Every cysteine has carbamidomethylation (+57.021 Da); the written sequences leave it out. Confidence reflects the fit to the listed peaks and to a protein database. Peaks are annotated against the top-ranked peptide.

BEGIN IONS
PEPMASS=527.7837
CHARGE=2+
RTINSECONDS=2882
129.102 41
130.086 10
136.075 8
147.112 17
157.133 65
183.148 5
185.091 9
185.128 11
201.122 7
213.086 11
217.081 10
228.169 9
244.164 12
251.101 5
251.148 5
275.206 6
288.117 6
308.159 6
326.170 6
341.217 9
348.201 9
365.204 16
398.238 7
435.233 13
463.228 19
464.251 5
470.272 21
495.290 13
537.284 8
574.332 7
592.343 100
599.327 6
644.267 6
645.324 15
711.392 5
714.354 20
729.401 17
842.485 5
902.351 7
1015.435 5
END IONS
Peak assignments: y6 592.343 | y1-H2O 129.102 | y9^2 470.272 | b7 714.354 | b4 463.228 | y1 147.112 | y7 729.401 | y7^2 365.204 | a4 435.233 | y5 495.290 | y2 244.164 | b2 213.086 | y1-NH3 130.086 | internal PLH 348.201 | y3 341.217 | a2 185.091 | y4 398.238 | internal PLHPPG 599.327 | b3-H2O 308.159 | b3 326.170 | internal LH 251.148 | y8 842.485
Peptide call: DPLHPPGPPK - very strong, 99%
Mods: none | Backbone bonds with an ion: 9 of 9 | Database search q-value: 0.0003 | Species: Mus musculus | Measured neutral mass: 1053.553 Da | Peptide ends: one end was not made by the enzyme | Residues the ladder does not order: none

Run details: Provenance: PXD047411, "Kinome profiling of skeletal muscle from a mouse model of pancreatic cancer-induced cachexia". Species sampled: Mus musculus. Sample details: strain: C57BL/6J; material: quadriceps muscle; extract: multiplexed kinase inhibitor bead enrichment. The digestion used trypsin. The instrument was Q Exactive HF, and the fragmentation method was HCD.